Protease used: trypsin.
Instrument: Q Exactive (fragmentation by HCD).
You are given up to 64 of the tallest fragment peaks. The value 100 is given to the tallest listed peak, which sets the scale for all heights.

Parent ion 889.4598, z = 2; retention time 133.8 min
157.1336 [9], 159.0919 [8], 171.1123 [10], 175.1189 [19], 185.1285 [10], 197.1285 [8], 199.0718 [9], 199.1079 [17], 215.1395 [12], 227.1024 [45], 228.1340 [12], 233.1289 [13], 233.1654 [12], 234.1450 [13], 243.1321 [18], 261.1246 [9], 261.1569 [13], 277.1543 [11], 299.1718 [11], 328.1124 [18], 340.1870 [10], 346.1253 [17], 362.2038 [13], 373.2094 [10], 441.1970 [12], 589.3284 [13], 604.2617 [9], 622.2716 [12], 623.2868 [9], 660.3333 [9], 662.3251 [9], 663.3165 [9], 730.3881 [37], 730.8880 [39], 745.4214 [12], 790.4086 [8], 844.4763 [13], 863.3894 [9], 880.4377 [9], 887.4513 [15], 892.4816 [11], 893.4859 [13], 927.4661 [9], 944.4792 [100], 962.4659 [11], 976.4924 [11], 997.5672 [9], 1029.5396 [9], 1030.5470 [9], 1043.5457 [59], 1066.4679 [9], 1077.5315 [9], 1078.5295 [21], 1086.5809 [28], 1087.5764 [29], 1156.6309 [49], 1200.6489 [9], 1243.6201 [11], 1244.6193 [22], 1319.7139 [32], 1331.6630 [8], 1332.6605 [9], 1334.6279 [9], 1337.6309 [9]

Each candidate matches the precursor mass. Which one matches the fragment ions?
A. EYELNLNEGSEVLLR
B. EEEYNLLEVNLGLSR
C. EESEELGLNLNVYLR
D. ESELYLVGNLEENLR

D, i.e. ESELYLVGNLEENLR.

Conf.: highly likely
Ion assignments:
| m/z | ion |
|---|---|
| 175.1189 | y1 |
| 199.0718 | b2-H2O |
| 328.1124 | b3-H2O |
| 346.1253 | b3 |
| 441.1970 | b4-H2O |
| 604.2617 | b5-H2O |
| 622.2716 | b5 |
| 660.3333 | y5 |
| 880.4377 | precursor-H2O²⁺ |
| 887.4513 | y7 |
| 944.4792 | y8 |
| 1043.5457 | y9 |
| 1156.6309 | y10 |